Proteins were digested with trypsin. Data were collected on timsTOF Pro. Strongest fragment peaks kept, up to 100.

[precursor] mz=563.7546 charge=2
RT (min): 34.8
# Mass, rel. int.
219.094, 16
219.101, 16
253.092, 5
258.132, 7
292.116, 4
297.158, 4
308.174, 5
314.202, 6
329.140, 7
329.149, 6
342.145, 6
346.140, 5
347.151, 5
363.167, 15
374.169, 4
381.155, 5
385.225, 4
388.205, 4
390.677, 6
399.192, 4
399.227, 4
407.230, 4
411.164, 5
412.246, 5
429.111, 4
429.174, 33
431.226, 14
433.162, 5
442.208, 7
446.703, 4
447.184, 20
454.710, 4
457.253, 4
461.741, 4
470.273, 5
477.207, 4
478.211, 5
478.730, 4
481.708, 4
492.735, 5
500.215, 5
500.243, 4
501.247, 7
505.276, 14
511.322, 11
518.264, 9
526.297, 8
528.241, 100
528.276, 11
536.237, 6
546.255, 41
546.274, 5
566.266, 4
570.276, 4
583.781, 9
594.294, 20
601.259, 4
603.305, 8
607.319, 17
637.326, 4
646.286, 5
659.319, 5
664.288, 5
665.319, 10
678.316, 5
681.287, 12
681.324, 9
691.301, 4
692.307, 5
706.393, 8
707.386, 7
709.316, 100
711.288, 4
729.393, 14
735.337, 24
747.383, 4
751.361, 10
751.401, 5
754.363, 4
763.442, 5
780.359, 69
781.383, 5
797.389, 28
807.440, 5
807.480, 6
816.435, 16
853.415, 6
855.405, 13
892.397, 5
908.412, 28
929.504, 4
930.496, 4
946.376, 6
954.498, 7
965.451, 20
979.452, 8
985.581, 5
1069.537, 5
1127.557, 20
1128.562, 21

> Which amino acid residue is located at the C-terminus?
E = glutamate.

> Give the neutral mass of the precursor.
1125.495 Da; that is (m/z − 1.00728) times 2.

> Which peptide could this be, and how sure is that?
DPFSVYAQAE
Certainty: 99%

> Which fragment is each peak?
219.101 = y2+ | 329.149 = y3-H2O+ | 342.145 = b3-H2O+ | 347.151 = y3+ | 363.167 = internal-YAQ | 429.174 = b4-H2O+ | 431.226 = internal-PFSV | 447.184 = b4+ | 528.241 = b5-H2O+ | 546.255 = b5+ | 594.294 = internal-PFSVY | 681.324 = a6+ | 691.301 = b6-H2O+ | 709.316 = b6+ | 780.359 = b7+ | 908.412 = b8+ | 979.452 = b9+

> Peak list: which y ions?
y2 and y3.

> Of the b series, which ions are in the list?
b4, b5, b6, b7, b8 and b9.

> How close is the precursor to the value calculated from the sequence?
Calculated m/z 563.7562 implies an error of -2.8 ppm.

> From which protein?
Imidazolonepropionase related amidohydrolase (CCNA_02050, A0A0H3C824), residues 446 to 455.